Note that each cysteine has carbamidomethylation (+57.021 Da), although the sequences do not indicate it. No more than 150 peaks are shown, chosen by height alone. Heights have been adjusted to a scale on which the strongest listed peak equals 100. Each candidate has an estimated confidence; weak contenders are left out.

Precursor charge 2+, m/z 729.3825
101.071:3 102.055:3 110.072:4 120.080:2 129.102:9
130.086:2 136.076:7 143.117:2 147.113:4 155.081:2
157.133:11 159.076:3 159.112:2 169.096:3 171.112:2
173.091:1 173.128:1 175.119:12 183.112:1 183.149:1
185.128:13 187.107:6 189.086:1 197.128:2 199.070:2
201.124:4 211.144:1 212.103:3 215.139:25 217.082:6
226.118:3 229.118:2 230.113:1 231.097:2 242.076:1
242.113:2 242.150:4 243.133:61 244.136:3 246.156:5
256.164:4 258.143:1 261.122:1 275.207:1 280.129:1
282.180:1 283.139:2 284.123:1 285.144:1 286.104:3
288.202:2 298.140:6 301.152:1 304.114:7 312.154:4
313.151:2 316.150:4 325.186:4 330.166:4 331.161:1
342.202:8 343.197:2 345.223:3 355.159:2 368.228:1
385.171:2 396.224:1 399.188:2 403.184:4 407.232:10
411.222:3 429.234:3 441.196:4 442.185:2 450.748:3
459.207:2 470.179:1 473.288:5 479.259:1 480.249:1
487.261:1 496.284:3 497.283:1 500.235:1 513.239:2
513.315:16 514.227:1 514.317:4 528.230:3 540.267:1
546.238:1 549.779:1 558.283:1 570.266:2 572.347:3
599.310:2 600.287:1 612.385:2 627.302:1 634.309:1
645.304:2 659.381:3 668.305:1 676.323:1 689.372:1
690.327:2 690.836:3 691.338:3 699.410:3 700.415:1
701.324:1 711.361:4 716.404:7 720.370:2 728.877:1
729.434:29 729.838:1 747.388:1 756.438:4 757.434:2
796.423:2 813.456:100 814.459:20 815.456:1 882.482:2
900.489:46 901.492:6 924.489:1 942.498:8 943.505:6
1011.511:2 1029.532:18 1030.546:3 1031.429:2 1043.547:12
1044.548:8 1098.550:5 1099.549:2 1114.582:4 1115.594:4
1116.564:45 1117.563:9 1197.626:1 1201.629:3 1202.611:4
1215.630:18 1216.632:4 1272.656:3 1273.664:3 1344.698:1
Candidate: LEVSESPGSVQVAR (confidence 99%)
Calculated monoisotopic mass: 1456.7522 Da
Precursor error: -1.2 ppm
Intensity explained: 63%
Bonds covered: 12 of 13
Protein: Immunoglobulin superfamily member 11 (Igsf11, P0C673)
Measured neutral mass: 1456.750 Da
Peptide ends: one end was not made by the enzyme
Residues whose order the peaks leave open: L1-E2
Interpreted peaks:
101.071,Q immonium
102.055,E immonium
143.117,VA-CO internal
155.081,PG internal
159.112,VS-CO internal
169.096,VS-H2O internal
171.112,VA internal
175.119,y1+
187.107,VS internal
189.086,SE-CO internal
199.070,SE-H2O internal
201.124,EV-CO internal
215.139,a2+
217.082,SE internal
229.118,EV internal
242.113,SPG internal
243.133,b2+
244.136,b2+ isotope
246.156,y2+
286.104,SES-H2O internal
298.140,EVS-H2O internal
304.114,SES internal
316.150,EVS internal
342.202,b3+
345.223,y3+
403.184,VSES internal
407.232,y8++
411.222,b4-H2O+
429.234,b4+
450.748,y9++
473.288,y4+
540.267,b5-H2O+
549.779,y11-H2O++
572.347,y5+
599.310,y12-H2O++
627.302,b6-H2O+
645.304,b6+
659.381,y6+
716.404,y7+
720.370,parent-H2O++
796.423,y8-NH3+
813.456,y8+
814.459,y8+ isotope
815.456,y8+ 2nd isotope
882.482,y9-H2O+
900.489,y9+
901.492,y9+ isotope
1011.511,y10-H2O+
1029.532,y10+
1098.550,y11-H2O+
1099.549,y11-H2O+ isotope
1116.564,y11+
1117.563,y11+ isotope
1197.626,y12-H2O+
1215.630,y12+
1216.632,y12+ isotope

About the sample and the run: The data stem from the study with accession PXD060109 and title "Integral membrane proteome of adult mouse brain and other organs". This sample is of Mus musculus origin. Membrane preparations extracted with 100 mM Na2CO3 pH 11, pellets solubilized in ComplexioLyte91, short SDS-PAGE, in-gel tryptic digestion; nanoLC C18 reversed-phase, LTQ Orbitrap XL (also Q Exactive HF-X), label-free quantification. Sample details: genotype: wild type; material: forebrain; extract: integral membrane fraction (carbonate-extracted); time: adult. Digestion protease: trypsin.